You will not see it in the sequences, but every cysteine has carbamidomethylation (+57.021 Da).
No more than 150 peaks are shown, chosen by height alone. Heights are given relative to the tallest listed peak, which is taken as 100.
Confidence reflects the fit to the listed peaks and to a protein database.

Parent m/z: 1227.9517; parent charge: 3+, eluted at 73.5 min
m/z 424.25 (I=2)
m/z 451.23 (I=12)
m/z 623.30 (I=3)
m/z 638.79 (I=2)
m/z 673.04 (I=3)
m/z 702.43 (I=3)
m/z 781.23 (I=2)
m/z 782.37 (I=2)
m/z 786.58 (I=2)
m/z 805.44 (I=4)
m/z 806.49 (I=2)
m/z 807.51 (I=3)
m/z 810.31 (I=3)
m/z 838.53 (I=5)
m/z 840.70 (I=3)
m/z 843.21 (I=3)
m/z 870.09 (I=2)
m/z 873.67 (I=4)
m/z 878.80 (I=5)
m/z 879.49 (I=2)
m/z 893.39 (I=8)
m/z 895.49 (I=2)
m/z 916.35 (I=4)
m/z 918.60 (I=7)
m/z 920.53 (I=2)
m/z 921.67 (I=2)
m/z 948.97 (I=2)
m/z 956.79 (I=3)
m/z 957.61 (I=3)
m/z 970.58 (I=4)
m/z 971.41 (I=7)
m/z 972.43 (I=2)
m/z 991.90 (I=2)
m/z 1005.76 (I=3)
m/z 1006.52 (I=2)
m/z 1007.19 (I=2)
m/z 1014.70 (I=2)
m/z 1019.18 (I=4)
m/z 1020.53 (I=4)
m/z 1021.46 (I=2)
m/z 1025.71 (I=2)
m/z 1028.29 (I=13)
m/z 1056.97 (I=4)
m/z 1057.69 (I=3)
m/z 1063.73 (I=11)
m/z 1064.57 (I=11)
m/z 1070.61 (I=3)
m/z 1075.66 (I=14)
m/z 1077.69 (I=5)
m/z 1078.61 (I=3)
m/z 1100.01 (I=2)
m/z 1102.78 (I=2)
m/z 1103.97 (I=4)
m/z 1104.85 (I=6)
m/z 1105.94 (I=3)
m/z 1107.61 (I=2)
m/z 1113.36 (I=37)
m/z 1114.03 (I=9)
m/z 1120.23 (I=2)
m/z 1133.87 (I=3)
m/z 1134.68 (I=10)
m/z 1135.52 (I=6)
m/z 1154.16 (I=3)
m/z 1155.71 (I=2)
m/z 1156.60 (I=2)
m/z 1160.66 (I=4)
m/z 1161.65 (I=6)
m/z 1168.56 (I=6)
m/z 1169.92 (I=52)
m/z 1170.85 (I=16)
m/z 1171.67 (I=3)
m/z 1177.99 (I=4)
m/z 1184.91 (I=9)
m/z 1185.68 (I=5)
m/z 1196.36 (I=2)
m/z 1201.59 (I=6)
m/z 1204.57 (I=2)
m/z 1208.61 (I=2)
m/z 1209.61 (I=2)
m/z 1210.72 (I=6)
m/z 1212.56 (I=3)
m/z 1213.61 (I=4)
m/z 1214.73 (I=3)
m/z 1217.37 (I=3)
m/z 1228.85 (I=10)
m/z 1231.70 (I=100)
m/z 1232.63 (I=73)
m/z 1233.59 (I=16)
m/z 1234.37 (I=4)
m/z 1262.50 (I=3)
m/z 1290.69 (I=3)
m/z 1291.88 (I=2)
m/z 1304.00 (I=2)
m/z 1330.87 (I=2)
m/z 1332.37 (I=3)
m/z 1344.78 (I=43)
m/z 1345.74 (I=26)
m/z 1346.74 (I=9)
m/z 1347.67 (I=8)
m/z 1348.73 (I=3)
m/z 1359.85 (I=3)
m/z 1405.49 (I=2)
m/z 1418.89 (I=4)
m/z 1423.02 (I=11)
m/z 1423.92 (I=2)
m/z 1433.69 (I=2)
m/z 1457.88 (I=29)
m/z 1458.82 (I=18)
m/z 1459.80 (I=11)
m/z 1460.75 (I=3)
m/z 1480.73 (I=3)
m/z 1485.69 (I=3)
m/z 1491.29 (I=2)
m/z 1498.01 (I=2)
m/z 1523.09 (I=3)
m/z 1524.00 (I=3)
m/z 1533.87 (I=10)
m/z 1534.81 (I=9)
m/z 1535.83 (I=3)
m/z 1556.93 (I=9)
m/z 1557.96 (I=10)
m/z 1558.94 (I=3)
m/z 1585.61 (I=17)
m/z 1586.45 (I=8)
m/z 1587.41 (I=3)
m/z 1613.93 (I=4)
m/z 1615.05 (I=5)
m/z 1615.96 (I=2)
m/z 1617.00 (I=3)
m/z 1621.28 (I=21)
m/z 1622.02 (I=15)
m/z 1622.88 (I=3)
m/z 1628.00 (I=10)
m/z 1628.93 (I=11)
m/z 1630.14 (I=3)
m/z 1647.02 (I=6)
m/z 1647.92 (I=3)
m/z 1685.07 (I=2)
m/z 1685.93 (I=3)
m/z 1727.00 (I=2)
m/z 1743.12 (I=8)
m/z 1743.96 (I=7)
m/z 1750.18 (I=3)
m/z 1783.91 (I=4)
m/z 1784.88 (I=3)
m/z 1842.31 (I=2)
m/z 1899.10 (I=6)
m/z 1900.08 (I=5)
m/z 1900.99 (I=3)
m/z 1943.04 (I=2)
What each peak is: 451.23 = y3, 786.58 = y6, 838.53 = b9, 970.58 = b19^2+, 1020.53 = y8, 1021.46 = y8 iso1, 1028.29 = b20^2+, 1063.73 = b21^2+, 1077.69 = y9, 1078.61 = y9 iso1, 1113.36 = b22^2+, 1134.68 = y10, 1135.52 = y10 iso1, 1161.65 = b11, 1169.92 = b23^2+, 1231.70 = y11, 1232.63 = y11 iso1, 1344.78 = y12, 1345.74 = y12 iso1, 1418.89 = b14, 1423.02 = y26^2+, 1457.88 = y13, 1458.82 = y13 iso1, 1533.87 = b15, 1534.81 = b15 iso1, 1556.93 = y14, 1557.96 = y14 iso1, 1621.28 = y30^2+, 1628.00 = y15, 1628.93 = b16-H2O, 1647.02 = b16, 1647.92 = b16 iso1, 1783.91 = b17, 1784.88 = b17 iso1, 1899.10 = y18, 1900.08 = y18 iso1
ID: IAGAEPVSLWHADADLHGVDAVILPGGFSYGDYLR - 0.99
Modified residues: none; Molecular formula: C169H249N43O50; Calculated monoisotopic mass: 3680.8263 Da; Matched intensity: 55%; Backbone bonds with an ion: 18 of 34; Neutral mass: 3680.833 Da

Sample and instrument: Sample origin: Cutibacterium granulosum DSM 20700. Protease used: trypsin. Acquisition: CID on Orbitrap Fusion Lumos. Fragments were measured at unit resolution, so match them within 0.5 m/z.